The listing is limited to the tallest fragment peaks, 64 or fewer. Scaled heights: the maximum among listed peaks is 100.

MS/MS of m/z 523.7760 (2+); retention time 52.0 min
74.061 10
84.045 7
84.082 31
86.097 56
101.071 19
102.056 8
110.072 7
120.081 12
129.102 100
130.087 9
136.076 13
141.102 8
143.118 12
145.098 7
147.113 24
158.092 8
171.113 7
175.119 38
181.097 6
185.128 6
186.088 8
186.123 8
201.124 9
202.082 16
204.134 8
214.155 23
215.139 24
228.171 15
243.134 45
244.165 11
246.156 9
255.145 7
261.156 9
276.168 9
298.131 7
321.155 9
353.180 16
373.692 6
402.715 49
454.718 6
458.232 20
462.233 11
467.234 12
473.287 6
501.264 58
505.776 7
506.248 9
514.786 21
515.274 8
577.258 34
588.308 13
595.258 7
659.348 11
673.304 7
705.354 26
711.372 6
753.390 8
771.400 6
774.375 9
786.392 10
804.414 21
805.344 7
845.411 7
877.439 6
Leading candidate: LEVKDEASR
Probability: 99%
Modified residues: none
Calculated monoisotopic mass: 1045.5404 Da
Precursor error: -2.8 ppm
Explained intensity: 40%
Bonds covered: 6 of 8
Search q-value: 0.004
Residues the ladder does not order: E6-S8
Assigned peaks:
74.061 10 unknown
84.045 7 imm E-H2O
84.082 31 imm K-NH3
86.097 56 imm L/I
101.071 19 unknown
102.056 8 imm E
110.072 7 unknown
120.081 12 unknown
129.102 100 unknown
130.087 9 unknown
136.076 13 unknown
141.102 8 unknown
143.118 12 unknown
145.098 7 unknown
147.113 24 unknown
158.092 8 y1-NH3
171.113 7 unknown
175.119 38 y1
181.097 6 unknown
185.128 6 unknown
186.088 8 unknown
186.123 8 unknown
201.124 9 unknown
202.082 16 unknown
204.134 8 unknown
214.155 23 unknown
215.139 24 a2
228.171 15 unknown
243.134 45 b2
244.165 11 unknown
246.156 9 unknown
255.145 7 unknown
261.156 9 unknown
276.168 9 unknown
298.131 7 unknown
321.155 9 unknown
353.180 16 y6 2+
373.692 6 unknown
402.715 49 y7 2+
454.718 6 unknown
458.232 20 y8-H2O 2+
462.233 11 y4
467.234 12 y8 2+
473.287 6 unknown
501.264 58 unknown
505.776 7 unknown
506.248 9 unknown
514.786 21 unknown
515.274 8 unknown
577.258 34 y5
588.308 13 unknown
595.258 7 unknown
659.348 11 unknown
673.304 7 unknown
705.354 26 y6
711.372 6 unknown
753.390 8 unknown
771.400 6 unknown
774.375 9 unknown
786.392 10 unknown
804.414 21 y7
805.344 7 unknown
845.411 7 unknown
877.439 6 unknown

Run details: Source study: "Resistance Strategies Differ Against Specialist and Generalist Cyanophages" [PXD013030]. Recorded for this sample: organism: Synechococcus; treatment: cyanophage infection. The protein sample was treated with trypsin for digestion. Measured on Q Exactive (HCD).